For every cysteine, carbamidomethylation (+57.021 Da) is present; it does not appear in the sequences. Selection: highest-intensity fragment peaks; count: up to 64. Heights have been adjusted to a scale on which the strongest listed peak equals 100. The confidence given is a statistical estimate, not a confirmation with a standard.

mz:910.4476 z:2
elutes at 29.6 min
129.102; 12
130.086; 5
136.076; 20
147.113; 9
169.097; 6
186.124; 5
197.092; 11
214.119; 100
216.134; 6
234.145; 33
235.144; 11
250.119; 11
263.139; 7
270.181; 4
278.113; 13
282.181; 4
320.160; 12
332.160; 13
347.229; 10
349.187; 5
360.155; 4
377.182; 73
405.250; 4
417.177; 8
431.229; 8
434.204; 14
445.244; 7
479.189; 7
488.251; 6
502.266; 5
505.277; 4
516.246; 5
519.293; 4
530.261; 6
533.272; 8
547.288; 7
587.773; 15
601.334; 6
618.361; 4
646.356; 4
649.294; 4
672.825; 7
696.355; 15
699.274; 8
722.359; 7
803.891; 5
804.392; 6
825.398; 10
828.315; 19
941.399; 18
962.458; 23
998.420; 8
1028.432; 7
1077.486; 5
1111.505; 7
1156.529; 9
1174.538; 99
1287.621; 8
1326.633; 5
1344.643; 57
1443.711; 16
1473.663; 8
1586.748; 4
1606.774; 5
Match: VNYVGLPDHEGYEISK, probability 99%
Formula: C82H122N20O27
Mass error: +1.0 ppm
Bond coverage: 11 of 15
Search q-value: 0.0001
Protein match: Cys/Met metabolism pyridoxal-phosphate-dependent protein (Cthe_2799, A3DJ69)
Protein's organism: Acetivibrio thermocellus
Measured neutral mass: 1818.881 Da
Order not shown by the fragments: V1-N2, V4-G5, G11-E13
Assigned peaks: y1-H2O = 129.102 | y1-NH3 = 130.086 | Y immonium = 136.076 | y1 = 147.113 | a2 = 186.124 | b2-NH3 = 197.092 | b2 = 214.119 | y2-H2O = 216.134 | y2 = 234.145 | internal YV-CO = 235.144 | internal NY-CO = 250.119 | internal YV = 263.139 | internal VGL = 270.181 | internal NY = 278.113 | internal YVG = 320.160 | y3 = 347.229 | a3 = 349.187 | b3-NH3 = 360.155 | b3 = 377.182 | internal NYVG = 434.204 | internal PDHE = 479.189 | a5 = 505.277 | b5-NH3 = 516.246 | b5 = 533.272 | y10++ = 587.773 | a6 = 618.361 | b6 = 646.356 | y6 = 696.355 | internal PDHEGY = 699.274 | y13++ = 722.359 | y14++ = 803.891 | y14++ 13C = 804.392 | y7 = 825.398 | y8 = 962.458 | y9 = 1077.486 | y10-H2O = 1156.529 | y10 = 1174.538 | y11 = 1287.621 | y13 = 1443.711 | b13 = 1473.663 | b14 = 1586.748 | y14 = 1606.774

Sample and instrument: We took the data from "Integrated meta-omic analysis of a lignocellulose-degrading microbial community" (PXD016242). The peptides come from proteins digested with trypsin. Spectra were recorded on Q Exactive using HCD fragmentation.